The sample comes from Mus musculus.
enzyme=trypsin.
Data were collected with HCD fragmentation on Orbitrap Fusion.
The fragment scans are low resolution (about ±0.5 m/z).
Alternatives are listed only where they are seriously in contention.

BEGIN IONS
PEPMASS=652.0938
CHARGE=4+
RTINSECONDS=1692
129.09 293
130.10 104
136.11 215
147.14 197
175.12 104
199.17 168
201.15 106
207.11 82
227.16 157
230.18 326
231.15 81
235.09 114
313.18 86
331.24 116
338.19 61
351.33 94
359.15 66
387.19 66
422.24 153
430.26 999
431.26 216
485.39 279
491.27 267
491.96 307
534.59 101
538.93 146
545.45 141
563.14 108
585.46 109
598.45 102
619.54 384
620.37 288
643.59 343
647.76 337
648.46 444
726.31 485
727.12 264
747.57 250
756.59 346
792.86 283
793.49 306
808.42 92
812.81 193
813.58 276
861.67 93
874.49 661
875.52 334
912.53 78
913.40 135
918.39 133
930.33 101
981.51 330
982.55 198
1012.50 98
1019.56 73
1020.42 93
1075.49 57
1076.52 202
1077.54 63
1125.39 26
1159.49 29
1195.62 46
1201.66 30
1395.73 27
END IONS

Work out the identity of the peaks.
ion	m/z
y1	147.14
y5	485.39
y6	648.46
y9	981.51
y9^2	491.27
y14^3	534.59
y18^2	1020.42
y19^3	726.31
b2	230.18
b3	331.24
b4	430.26
b8	918.39
b13^2	756.59
b14^2	812.81
b15^2	861.67
b16^2	930.33
b20^2	1159.49
y1-H2O	129.09
y2-NH3	201.15
b3-H2O	313.18
y7 or b13-H2O^2	747.57
prec-H2O^4	647.76
imm Y	136.11
b4 13C	431.26
y9 13C	982.55

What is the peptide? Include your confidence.
  TQTVHSTYSHQQLIPHVYPVAAK (0.99)

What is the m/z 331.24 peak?
m/z: 331.24 | Ion: b3 | Description: the first 3 residues (TQT), charge 1+

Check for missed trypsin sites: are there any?
No site was missed.

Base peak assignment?
The ion b4 gives the peak at m/z 430.26; it corresponds to the first 4 residues (TQTV), charge 1+.